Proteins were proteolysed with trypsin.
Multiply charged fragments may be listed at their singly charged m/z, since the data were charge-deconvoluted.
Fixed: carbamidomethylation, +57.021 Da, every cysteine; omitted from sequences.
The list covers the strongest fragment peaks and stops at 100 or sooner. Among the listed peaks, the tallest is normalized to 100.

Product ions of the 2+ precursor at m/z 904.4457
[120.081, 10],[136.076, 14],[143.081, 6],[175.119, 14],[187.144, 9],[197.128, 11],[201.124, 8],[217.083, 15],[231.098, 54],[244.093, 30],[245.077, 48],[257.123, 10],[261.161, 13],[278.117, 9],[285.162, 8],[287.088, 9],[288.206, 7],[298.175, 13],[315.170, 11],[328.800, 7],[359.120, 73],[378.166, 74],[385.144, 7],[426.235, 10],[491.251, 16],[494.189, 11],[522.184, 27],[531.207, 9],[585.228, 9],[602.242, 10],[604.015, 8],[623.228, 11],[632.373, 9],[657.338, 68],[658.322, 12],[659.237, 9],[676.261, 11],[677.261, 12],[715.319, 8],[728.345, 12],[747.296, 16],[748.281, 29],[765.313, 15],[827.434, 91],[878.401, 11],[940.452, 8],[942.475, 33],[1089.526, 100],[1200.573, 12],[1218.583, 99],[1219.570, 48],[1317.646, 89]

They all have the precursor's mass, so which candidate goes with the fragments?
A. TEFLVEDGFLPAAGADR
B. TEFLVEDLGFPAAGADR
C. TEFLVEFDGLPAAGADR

TEFLVEFDGLPAAGADR, candidate C.

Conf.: 0.99
Labelled peaks:
120.081  immonium F
143.081  int(AA)
175.119  y1
231.098  b2
244.093  int(GAD)
261.161  int(FL)
378.166  b3
491.251  b4
657.338  y7
827.434  y9
942.475  y10
1089.526  y11
1200.573  y12-H2O
1218.583  y12
1317.646  y13